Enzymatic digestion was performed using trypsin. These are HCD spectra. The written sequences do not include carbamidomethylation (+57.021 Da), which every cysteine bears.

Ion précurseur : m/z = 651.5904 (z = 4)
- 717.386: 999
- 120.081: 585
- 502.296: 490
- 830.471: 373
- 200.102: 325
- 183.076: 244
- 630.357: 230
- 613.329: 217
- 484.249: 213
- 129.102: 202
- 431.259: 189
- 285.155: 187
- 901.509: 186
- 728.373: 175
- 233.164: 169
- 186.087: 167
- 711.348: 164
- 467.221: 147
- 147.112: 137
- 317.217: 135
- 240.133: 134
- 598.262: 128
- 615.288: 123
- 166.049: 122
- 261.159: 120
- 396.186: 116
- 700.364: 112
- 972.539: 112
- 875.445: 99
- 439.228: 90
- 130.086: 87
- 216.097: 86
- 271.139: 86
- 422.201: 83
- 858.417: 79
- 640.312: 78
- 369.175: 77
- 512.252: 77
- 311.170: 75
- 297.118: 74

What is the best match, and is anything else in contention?
AQANVMLFLEEKEQAALSQANGIK
Posterior probability: 99%

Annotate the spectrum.
120.081 [imm(F)]; 129.102 [y1-H2O]; 130.086 [y1-NH3]; 147.112 [y1]; 183.076 [b2-NH3]; 186.087 [int(AN)]; 200.102 [b2]; 216.097 [int(SQ)]; 233.164 [int(LF-CO)]; 261.159 [int(LF)]; 271.139 [b3]; 285.155 [int(ANV)]; 317.217 [y3]; 431.259 [y4]; 467.221 [b5-NH3]; 484.249 [b5]; 502.296 [y5]; 598.262 [b6-NH3]; 613.329 [y6-NH3]; 615.288 [b6]; 630.357 [y6]; 700.364 [y7-NH3]; 711.348 [b7-NH3]; 717.386 [y7]; 728.373 [b7]; 830.471 [y8]; 858.417 [b8-NH3]; 875.445 [b8]; 901.509 [y9]; 972.539 [y10]